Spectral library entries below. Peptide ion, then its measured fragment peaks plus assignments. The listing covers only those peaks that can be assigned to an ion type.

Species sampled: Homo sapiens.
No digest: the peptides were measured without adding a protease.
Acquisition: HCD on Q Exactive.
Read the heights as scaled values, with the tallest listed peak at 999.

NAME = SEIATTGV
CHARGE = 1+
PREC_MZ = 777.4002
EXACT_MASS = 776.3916
#Product m/z	rel_int	assignment
585.289	445	b6-H2O+
502.253	324	b5+
484.242	258	b5-H2O+
448.240	178	y5+
430.230	163	y5-H2O+
401.205	474	b4+
377.203	241	y4+
330.166	791	b3+
276.156	338	y3+
217.082	576	b2+
86.097	999	immonium L/I
72.081	313	immonium V
$$$$
Est. probability: 99%